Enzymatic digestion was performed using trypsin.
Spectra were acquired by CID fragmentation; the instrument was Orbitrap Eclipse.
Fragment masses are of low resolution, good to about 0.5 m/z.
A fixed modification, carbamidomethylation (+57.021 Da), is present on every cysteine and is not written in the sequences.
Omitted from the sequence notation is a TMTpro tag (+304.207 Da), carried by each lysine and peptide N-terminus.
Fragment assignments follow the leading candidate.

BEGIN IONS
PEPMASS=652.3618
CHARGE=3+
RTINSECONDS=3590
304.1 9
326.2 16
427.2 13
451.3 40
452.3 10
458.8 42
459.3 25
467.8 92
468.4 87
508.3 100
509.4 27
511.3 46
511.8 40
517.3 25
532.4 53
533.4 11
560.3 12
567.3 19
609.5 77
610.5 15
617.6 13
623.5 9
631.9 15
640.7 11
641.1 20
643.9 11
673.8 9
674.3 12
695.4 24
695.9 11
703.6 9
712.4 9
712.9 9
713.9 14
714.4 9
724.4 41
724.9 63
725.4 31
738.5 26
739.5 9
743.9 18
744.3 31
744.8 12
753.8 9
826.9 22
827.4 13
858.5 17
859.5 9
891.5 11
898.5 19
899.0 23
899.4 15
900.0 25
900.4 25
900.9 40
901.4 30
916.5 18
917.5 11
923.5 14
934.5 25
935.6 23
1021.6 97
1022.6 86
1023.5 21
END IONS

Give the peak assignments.
451.3 (y1) | 508.3 (y2) | 738.5 (y4) | 934.5 (y6) | 467.8 (y6++) | 712.4 (y10++) | 532.4 (b3) | 858.5 (b6) | 1021.6 (b7) | 511.3 (b7++) | 673.8 (b10++) | 724.4 (b11++) | 609.5 (b9++ or y3) | 744.3 (b5 or b12-H2O++) | 452.3 (y1 M+1) | 509.4 (y2 M+1) | 533.4 (b3 M+1) | 739.5 (y4 M+1) | 859.5 (b6 M+1)

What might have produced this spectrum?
{"GAVPDNYPVETGK": "confident"}